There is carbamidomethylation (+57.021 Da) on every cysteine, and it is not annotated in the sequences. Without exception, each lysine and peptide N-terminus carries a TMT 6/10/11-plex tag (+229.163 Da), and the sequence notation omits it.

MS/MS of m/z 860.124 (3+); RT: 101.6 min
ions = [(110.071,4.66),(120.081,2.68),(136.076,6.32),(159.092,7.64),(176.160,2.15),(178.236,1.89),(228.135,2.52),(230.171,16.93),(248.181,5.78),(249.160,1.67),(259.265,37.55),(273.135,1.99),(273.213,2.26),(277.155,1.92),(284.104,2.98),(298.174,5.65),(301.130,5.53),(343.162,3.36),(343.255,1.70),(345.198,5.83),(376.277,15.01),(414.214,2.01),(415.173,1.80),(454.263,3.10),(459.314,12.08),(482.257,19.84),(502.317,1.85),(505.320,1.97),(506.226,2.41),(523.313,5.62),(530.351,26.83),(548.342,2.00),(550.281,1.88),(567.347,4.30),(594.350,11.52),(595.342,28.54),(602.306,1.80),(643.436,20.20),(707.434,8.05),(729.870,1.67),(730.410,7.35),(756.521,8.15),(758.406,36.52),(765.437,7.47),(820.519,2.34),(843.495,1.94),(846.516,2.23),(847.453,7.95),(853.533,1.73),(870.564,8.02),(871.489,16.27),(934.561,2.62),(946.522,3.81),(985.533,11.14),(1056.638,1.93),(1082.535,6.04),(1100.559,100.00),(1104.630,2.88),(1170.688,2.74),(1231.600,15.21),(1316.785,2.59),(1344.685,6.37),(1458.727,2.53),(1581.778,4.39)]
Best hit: DHLYLNDMLNWNLLAM[Oxidation]K, probability 0.99
PTMs: oxidation on M16
Molecular formula: C111[13C]8H186N26[15N]2O31S2
Explained intensity: 81%
Bonds covered: 16 of 16
Protein: Uncharacterized protein YuzM (yuzM, C0H3R1)
Residues the ladder does not order: none
Explained peaks: y1+ 376.277 | y2+ 523.313 | y3+ 594.350 | y4+ 707.434 | y5+ 820.519 | y6+ 934.561 | b1+ 345.198 | b2+ 482.257 | b3+ 595.342 | b3++ 298.174 | b4+ 758.406 | b5+ 871.489 | b6+ 985.533 | b7+ 1100.559 | b8+ 1231.600 | b9+ 1344.685 | b10+ 1458.727 | b10++ 729.870 | y2-CH4SO+ 459.314 | y3-CH4SO+ 530.351 | y4-CH4SO+ 643.436 | y5-CH4SO+ 756.521 | y6-CH4SO+ 870.564 | y7-CH4SO+ 1056.638 | y8-CH4SO+ 1170.688 | a2+ 454.263 | a3+ 567.347 | a4+ 730.410 | a5+ 843.495 | internal-LN 228.135 | internal-LY-CO 249.160 | internal-NW-CO 273.135 | internal-LY 277.155 | internal-NW 301.130 | internal-LND 343.162 | internal-HLY 414.214 | internal-NWN 415.173 | internal-YLND 506.226 | immonium H 110.071 | immonium Y 136.076 | immonium W 159.092 | whole tag 230.171

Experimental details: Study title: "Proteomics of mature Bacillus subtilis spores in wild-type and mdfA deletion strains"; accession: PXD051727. Sample origin: Bacillus subtilis PY79. The study asks how metabolic differentiation during sporulation, which depends on the mdfA (yjbA) gene, affects the proteome of mature Bacillus subtilis spores. Wild-type and mdfA deletion spores were labelled with two TMT10plex tags (129C and 130N), combined, and split into eight high-pH reversed-phase fractions. Sample details: strain: PY79; material: mature spores; extract: high pH reversed-phase peptide fraction; fraction: 7. Enzyme: trypsin. Acquisition instrument: Orbitrap Fusion.